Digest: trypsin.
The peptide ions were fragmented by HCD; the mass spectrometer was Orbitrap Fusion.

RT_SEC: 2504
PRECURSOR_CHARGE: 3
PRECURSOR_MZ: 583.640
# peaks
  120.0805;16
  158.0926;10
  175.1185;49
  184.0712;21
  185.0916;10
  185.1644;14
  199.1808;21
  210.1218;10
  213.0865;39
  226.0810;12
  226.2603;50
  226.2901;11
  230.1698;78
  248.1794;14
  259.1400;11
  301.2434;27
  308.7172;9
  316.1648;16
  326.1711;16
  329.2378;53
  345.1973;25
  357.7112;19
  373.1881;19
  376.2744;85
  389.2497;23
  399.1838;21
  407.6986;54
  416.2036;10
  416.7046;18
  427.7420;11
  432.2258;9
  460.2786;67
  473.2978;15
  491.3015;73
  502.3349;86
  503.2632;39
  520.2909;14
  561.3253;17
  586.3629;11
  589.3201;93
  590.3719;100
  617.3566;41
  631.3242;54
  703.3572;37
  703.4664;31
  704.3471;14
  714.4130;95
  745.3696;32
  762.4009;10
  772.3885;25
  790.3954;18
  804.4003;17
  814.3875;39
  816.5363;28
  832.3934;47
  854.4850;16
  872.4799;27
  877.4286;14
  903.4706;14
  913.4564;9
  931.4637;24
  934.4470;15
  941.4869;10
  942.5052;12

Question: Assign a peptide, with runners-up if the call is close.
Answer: {"(tmt)-VMENSSGTPDILTR": "very strong, 99%"}

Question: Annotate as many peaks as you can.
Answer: 158.0926 is y1-NH3 | 175.1185 is y1 | 185.0916 is int PD-CO | 213.0865 is int PD | 230.1698 is tag ion | 259.1400 is y2-NH3 | 301.2434 is a1 | 326.1711 is int PDI | 329.2378 is b1 | 357.7112 is y6 2+ | 389.2497 is y3 | 427.7420 is y8-H2O 2+ | 460.2786 is b2 | 502.3349 is y4 | 561.3253 is a3 | 589.3201 is b3 | 617.3566 is y5 | 703.3572 is b4 | 714.4130 is y6 | 762.4009 is a5 | 772.3885 is b5-H2O | 790.3954 is b5 | 872.4799 is y8 | 877.4286 is b6 | 934.4470 is b7

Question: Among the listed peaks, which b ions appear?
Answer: b1, b2, b3, b4, b5, b6 and b7.